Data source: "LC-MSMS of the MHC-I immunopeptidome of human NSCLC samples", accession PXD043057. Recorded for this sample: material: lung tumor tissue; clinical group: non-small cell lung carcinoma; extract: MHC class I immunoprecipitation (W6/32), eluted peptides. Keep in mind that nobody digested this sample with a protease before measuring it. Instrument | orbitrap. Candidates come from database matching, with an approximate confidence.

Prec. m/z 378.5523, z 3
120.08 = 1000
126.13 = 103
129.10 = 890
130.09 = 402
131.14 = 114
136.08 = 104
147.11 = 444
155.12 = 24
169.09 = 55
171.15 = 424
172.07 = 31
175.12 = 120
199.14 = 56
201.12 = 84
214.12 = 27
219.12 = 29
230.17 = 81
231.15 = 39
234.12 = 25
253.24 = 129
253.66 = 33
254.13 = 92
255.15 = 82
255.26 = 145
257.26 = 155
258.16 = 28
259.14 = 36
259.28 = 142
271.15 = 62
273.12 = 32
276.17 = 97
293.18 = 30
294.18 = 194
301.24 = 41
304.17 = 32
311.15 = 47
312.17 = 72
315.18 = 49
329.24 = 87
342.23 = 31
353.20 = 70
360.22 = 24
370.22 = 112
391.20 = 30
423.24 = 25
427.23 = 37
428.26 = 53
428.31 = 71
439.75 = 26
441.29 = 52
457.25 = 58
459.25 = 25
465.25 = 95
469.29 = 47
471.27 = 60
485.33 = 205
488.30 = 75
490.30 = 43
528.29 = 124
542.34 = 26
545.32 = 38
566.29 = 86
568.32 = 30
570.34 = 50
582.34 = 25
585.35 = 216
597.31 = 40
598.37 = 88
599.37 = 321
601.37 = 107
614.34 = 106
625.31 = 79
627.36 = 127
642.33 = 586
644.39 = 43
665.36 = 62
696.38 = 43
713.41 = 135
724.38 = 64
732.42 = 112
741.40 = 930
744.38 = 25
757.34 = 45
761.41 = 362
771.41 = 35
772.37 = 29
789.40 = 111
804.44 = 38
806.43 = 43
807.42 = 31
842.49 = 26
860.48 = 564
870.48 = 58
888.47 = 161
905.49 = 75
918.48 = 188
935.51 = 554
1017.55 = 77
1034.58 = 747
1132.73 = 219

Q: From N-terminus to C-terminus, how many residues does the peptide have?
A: Residues: 10.

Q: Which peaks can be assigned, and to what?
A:
| m/z | ion |
|---|---|
| 120.08 | imm(F) |
| 129.10 | y1-18 |
| 1034.58 | y9 |
| 935.51 | y8 |
| 147.11 | y1 |
| 171.15 | a2 |
| 130.09 | y1-17 |
| 294.18 | y2 |
| 918.48 | y8-17 |
| 370.22 | internal-VNR |
| 276.17 | b5-17^2 |
| 465.25 | y4 |
| 566.29 | y5 |
| 1017.55 | y9-17 |
| 665.36 | y6 |
| 471.27 | internal-NRVT |
| 199.14 | b2 |
| 441.29 | a4 |
| 469.29 | b4 |
| 804.44 | y7-17 |
| 273.12 | internal-TGN |
| 391.20 | y3-17 |
| 459.25 | y8-18^2 |

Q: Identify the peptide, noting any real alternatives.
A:
  VVNRVTGNFK [99%]

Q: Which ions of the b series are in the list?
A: b2 and b4.

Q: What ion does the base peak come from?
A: At m/z 120.08: imm(F), corresponding to the immonium ion of phenylalanine.

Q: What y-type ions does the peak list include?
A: y1, y2, y4, y5, y6, y8 and y9.